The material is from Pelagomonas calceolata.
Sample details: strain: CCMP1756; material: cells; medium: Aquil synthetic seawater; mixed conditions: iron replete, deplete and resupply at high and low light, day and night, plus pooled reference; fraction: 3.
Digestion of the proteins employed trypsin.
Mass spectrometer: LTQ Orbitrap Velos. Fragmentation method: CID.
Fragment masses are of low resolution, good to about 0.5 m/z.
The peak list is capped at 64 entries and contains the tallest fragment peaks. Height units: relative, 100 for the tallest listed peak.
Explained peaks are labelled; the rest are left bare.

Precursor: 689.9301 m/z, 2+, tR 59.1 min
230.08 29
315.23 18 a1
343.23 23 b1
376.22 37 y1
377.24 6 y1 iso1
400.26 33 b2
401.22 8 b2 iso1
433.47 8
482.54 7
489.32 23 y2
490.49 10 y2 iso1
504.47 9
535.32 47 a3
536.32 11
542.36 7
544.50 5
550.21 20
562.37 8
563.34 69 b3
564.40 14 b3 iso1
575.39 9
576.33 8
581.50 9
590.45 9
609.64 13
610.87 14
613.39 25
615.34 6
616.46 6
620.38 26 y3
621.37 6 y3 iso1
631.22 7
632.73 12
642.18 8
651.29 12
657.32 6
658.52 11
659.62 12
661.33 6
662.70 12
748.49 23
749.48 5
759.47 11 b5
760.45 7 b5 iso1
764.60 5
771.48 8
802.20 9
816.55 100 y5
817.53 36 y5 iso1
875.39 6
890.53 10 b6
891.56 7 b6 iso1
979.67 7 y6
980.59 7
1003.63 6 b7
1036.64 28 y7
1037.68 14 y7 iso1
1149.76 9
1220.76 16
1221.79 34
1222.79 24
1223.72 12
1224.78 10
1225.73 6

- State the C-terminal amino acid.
  Lysine, symbol K.

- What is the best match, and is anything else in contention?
  [+229.1629]-IGYPVMLK[+229.1629] 99%